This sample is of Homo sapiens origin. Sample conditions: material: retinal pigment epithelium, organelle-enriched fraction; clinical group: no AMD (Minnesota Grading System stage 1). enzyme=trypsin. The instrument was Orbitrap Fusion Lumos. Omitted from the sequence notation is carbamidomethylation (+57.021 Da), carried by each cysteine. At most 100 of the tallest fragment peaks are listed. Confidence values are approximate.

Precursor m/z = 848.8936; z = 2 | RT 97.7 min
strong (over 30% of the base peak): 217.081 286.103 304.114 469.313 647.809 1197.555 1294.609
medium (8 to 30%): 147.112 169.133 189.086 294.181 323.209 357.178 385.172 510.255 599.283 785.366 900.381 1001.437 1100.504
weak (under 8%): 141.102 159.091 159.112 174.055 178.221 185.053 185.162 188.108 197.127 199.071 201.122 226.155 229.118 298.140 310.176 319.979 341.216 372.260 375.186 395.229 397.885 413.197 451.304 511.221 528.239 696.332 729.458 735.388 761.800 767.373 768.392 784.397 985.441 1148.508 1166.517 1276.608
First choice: SESVPPVTDWAW[Dioxidation]YK (0.90)
Intensity explained: 76%
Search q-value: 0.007
Source protein: Basigin (BSG, P35613)
Species: Homo sapiens
Observed mass: 1695.773 Da
Residues the ladder does not order: S1-E2
Fragment assignments: 147.112 y1; 310.176 y2; 528.239 y3; 599.283 y4; 785.366 y5; 900.381 y6; 1001.437 y7; 1100.504 y8; 1197.555 y9; 1294.609 y10; 647.809 y10^2+; 217.081 b2; 304.114 b3; 511.221 y3-NH3; 1276.608 y10-H2O; 199.071 b2-H2O; 286.103 b3-H2O; 385.172 b4-H2O; 189.086 a2; 169.133 VP-CO internal; 197.127 VP internal; 201.122 VT internal; 294.181 VPP internal; 395.229 PPVT internal; 510.255 PPVTD internal; 696.332 PPVTDW internal; 159.091 Imm-W